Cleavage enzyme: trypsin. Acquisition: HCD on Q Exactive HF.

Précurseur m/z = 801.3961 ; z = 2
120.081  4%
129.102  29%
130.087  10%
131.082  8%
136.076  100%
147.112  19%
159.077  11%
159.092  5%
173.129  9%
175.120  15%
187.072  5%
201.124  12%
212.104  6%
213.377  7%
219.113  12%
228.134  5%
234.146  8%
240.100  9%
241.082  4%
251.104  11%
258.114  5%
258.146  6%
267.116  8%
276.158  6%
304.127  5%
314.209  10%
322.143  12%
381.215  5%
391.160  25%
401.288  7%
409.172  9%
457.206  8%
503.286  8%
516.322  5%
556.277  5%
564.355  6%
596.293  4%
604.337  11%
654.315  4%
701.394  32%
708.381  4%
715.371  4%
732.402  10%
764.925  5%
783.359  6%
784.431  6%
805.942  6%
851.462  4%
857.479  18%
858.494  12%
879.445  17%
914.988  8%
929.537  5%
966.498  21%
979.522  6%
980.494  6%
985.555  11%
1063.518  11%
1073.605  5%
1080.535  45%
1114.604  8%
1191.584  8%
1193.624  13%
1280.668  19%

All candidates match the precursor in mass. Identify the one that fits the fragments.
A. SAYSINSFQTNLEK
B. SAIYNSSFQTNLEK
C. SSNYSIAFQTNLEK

Best fit: A
The counts of b and y ions that match are 13 for A, 8 for B and 6 for C.

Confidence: 99%
Assigned peaks: 136.076 [imm(Y)], 1080.535 [y9], 129.102 [y1-18], 391.160 [b4-18], 966.498 [y8], 147.112 [y1], 1280.668 [y11], 879.445 [y7], 1193.624 [y10], 322.143 [b3], 201.124 [int. SI], 604.337 [y5], 159.077 [b2], 251.104 [int. YS], 1063.518 [y9-17], 732.402 [y6], 130.087 [y1-17], 409.172 [b4], 173.129 [int. SI-28], 503.286 [y4], 131.082 [a2], 258.146 [y2-18], 276.158 [y2], 304.127 [b3-18], 228.134 [int. IN], 715.371 [y6-17], 120.081 [imm(F)]